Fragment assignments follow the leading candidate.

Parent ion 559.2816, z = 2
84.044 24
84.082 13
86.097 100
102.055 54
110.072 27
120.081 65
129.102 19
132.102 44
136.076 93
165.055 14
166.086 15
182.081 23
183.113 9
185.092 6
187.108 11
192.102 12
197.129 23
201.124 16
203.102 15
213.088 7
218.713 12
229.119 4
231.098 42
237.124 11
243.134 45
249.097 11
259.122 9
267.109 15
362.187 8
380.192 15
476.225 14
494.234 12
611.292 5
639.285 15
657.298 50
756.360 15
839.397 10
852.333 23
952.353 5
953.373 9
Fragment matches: 132.10 = y1+ | 362.19 = y3+ | 267.11 = b2+ | 380.19 = b3+ | 494.23 = b4+ | 657.30 = b5+ | 756.36 = b6+ | 243.13 = y2-H2O+ | 249.10 = b2-H2O+ | 476.23 = b4-H2O+ | 639.29 = b5-H2O+ | 839.40 = b7-H2O+ | 102.06 = a1+ | 183.11 = VT-H2O internal | 201.12 = VT internal | 203.10 = TE-CO internal | 213.09 = TE-H2O internal | 231.10 = TE internal | 84.04 = immonium E-H2O | 86.10 = immonium L/I | 110.07 = immonium H | 136.08 = immonium Y
Best match: EHLNYVTEI
Conf.: 99%
Modifications: none
Formula: C50H76N12O17
Matched intensity: 70%
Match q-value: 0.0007
Precursor neutral mass: 1116.549 Da
Residues whose order the peaks leave open: E1-H2, T7-E8

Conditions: The sample originates from Homo sapiens. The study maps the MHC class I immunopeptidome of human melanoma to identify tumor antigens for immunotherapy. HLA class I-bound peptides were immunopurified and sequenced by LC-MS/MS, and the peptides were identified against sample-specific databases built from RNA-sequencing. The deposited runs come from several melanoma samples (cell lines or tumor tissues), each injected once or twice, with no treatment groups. These peptides were analyzed without prior protease digestion. Instrument = orbitrap.